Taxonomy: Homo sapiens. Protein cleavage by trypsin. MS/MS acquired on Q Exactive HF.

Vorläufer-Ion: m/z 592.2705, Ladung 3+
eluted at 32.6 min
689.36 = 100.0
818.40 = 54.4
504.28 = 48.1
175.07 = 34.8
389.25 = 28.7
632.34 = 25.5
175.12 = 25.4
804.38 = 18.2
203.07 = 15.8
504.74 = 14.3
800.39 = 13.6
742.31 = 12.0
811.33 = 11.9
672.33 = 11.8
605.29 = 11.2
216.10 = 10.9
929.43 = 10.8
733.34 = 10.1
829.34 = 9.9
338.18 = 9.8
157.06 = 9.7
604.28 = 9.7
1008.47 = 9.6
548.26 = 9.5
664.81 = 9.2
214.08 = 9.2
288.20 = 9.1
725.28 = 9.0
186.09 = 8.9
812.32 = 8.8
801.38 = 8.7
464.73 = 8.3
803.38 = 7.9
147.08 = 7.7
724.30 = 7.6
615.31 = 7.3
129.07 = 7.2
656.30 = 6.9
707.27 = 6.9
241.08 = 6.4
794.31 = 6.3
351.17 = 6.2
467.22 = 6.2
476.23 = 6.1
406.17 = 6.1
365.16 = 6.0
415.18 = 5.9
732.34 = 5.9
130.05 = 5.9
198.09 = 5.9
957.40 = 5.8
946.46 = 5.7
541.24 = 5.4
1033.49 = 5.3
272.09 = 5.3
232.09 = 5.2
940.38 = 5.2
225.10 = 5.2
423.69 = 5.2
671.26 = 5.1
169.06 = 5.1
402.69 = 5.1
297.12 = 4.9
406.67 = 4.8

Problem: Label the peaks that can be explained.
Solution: a2 at 175.07; y1 at 175.12; internal GQ at 186.09; internal SQ-H2O at 198.09; b2 at 203.07; internal SQ at 216.10; internal HS at 225.10; b3-H2O at 272.09; y2 at 288.20; y3 at 389.25; b8-H2O++ at 406.17; b8-NH3++ at 406.67; b8++ at 415.18; y8-H2O++ at 464.73; y4 at 504.28; y5-NH3 at 615.31; y5 at 632.34; y12-NH3++ at 656.30; y12++ at 664.81; y6-NH3 at 672.33; y6 at 689.36; b7-H2O at 724.30; b7-NH3 at 725.28; b7 at 742.31; y7-H2O at 800.39; y7-NH3 at 801.38; b8-H2O at 811.33; b8-NH3 at 812.32; y7 at 818.40; b8 at 829.34; y8-NH3 at 929.43; b9-NH3 at 940.38; y8 at 946.46; b9 at 957.40; y9 at 1033.49

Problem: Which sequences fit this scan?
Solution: DSSR(+0.98)HSASQEGQDTIR
Reliability: very likely, 90%

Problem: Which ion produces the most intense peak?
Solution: The ion y6 accounts for m/z 689.36: the last 6 residues (GQDTIR), charge 1+.

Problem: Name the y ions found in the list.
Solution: y1, y2, y3, y4, y5, y6, y7, y8, y9 and y12.

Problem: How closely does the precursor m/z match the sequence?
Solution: Error +1.1 ppm vs. calculated m/z 592.2699.

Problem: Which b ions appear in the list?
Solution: b2, b7, b8 and b9.